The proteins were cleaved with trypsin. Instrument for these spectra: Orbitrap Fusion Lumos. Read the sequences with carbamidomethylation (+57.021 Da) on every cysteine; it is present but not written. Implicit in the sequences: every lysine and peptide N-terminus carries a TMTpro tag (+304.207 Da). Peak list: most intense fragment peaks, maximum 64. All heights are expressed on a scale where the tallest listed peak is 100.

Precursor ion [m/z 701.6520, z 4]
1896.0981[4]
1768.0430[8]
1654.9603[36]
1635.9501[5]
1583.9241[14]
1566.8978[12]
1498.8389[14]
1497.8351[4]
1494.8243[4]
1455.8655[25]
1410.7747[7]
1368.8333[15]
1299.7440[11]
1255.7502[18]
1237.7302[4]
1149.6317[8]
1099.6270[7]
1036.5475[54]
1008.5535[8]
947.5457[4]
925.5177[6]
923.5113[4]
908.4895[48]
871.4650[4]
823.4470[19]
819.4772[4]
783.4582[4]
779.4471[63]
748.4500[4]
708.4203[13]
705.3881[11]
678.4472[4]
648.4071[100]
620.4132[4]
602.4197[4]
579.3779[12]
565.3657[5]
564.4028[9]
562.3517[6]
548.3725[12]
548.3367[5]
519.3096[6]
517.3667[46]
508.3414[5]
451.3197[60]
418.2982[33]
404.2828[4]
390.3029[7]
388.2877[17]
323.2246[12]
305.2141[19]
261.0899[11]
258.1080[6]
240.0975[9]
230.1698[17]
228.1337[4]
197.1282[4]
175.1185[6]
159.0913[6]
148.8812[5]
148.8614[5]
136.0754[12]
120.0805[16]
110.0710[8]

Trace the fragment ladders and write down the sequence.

The precursor's neutral mass is 2802.579 Da, given m/z 701.6520 and charge 4+.

y series from the C-terminal end, starting value H2O + H+ (19.018):
y1 451.3197: +432.3019 = K(+304.21)
y2 579.3779: +128.0582 = Q
y3 708.4203: +129.0424 = E
y4 823.4470: +115.0267 = D
y5 1255.7502: +432.3032 = K(+304.21)
y6 1368.8333: +113.0831 = L/I
y7 1455.8655: +87.0322 = S
y8 1583.9241: +128.0586 = Q
y9 1654.9603: +71.0362 = A
y10 1768.0430: +113.0827 = L/I
y11 1896.0981: +128.0551 = Q
Gap between the last y ion and the whole peptide (MH+): 907.49 = a gap of unknown composition

Series: b; read from: N-terminus; start: a proton (1.007):
b1 418.2982: +417.2909 = L/I with the terminal +304.21
b2 517.3667: +99.0685 = V
b3 648.4071: +131.0404 = M
b4 779.4471: +131.0400 = M
b5 908.4895: +129.0424 = E
b6 1036.5475: +128.0580 = Q
b7 1149.6317: +113.0842 = L/I

The peptide LVMMEQIAQSLKDEQK is the match, with a theoretical mass of 2802.581 Da. The mass differences alone cannot distinguish L from I.

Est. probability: 0.99
Fragment assignments:
internal EQ-H2O 240.0975
internal EQ 258.1080
internal ME 261.0899
tag ion 305.2141
a1 390.3029
b1 418.2982
y1 451.3197
b2 517.3667
internal KD 548.3367
y2-NH3 562.3517
y2 579.3779
a3 620.4132
b3 648.4071
y3 708.4203
internal SLKD 748.4500
b4 779.4471
y8-H2O 2+ 783.4582
y9-NH3 2+ 819.4772
y4 823.4470
b5 908.4895
a6 1008.5535
b6 1036.5475
b7 1149.6317
y5-H2O 1237.7302
y5 1255.7502
y6 1368.8333
y7 1455.8655
y8-NH3 1566.8978
y8 1583.9241
y9 1654.9603
y10 1768.0430
y11 1896.0981